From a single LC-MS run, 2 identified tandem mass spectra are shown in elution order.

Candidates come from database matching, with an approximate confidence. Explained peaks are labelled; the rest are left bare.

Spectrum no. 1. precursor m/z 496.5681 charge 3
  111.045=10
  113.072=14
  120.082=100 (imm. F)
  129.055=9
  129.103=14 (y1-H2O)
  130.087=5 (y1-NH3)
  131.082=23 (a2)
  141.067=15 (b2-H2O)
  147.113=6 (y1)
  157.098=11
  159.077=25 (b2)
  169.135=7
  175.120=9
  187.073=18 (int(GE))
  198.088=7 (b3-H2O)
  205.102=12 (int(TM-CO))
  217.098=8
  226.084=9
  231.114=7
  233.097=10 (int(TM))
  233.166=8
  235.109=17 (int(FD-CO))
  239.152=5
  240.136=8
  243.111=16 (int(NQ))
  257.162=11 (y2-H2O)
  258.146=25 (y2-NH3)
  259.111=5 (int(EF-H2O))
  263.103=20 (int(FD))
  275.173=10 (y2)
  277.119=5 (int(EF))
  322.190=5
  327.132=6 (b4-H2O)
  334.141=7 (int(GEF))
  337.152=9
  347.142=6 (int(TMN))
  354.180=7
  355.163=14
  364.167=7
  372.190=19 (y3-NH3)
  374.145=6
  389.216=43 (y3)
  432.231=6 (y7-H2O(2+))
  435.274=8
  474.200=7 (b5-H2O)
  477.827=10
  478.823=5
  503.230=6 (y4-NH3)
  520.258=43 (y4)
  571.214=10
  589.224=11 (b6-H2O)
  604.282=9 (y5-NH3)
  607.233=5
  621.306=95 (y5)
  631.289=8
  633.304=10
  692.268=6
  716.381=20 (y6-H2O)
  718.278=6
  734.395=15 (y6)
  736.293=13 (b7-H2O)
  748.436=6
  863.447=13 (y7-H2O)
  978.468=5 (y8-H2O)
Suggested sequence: GTGEFDFLTMNQK (99%)
Calculated monoisotopic mass: 1486.6762 Da
Measured neutral mass: 1486.682 Da

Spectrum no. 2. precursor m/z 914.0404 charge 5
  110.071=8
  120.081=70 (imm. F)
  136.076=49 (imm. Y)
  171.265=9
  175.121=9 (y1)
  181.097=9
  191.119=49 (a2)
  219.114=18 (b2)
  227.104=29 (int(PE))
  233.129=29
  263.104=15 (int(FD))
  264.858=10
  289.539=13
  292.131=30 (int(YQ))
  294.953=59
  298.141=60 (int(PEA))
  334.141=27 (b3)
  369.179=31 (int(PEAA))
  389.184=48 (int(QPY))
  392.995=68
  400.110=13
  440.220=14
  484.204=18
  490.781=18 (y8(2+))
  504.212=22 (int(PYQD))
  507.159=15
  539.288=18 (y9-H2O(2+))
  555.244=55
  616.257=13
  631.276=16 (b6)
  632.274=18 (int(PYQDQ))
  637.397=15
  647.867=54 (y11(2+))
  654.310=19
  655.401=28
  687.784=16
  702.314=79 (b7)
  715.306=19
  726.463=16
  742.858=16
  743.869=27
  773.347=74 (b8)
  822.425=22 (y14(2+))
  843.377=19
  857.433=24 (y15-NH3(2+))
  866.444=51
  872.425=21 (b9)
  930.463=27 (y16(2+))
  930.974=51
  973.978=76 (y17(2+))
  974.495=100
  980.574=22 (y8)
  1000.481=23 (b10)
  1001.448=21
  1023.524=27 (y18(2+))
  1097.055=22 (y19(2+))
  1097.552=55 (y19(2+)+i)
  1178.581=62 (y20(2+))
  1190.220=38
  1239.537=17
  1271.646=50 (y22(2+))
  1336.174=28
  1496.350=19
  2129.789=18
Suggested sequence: AFDPEAAAVQPYQDQTYQSVYFVSESFSDAKDKLRSYASR as its M+1 isotope (85%)
Calculated monoisotopic mass: 4564.1459 Da
Measured neutral mass: 4565.166 Da (M+1 peak)

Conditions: The biological material was derived from Homo sapiens. Digestion enzyme: trypsin. Tandem mass spectra were obtained by HCD.